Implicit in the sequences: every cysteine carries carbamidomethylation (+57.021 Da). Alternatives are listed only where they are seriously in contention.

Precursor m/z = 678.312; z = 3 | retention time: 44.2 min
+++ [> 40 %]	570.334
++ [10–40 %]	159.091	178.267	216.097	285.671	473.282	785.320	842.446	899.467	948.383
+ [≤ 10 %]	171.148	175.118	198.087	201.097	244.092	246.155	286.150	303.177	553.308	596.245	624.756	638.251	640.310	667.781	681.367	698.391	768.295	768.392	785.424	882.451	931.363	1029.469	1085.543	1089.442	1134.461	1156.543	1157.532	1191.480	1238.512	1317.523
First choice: NEEQHFYWGGSQPGIQR
Certainty: 0.99
Mods: none; Monoisotopic mass: 2031.9187 Da; Precursor neutral mass: 2031.914 Da; Residues whose order the peaks leave open: N1-E2, E3-H5, G14-I15
Fragment annotation: {"y1+": 175.12, "y2+": 303.18, "y4+": 473.28, "y5+": 570.33, "y5++": 285.67, "y6+": 698.39, "y7+": 785.42, "y8+": 842.45, "y9+": 899.47, "y10+": 1085.54, "b2+": 244.09, "b5+": 638.25, "b6+": 785.32, "b7+": 948.38, "b8+": 1134.46, "b9+": 1191.48, "b9++": 596.25, "b10++": 624.76, "y2-NH3+": 286.15, "y5-NH3+": 553.31, "y6-NH3+": 681.37, "y7-NH3+": 768.39, "b6-NH3+": 768.30, "b7-NH3+": 931.36, "b11-H2O+": 1317.52, "a2+": 216.10, "imm(W)": 159.09}

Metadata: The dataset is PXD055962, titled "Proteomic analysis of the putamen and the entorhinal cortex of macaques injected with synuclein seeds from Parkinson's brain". Digested with trypsin. Peptides were fragmented with HCD and the spectra were recorded on Orbitrap Fusion Lumos.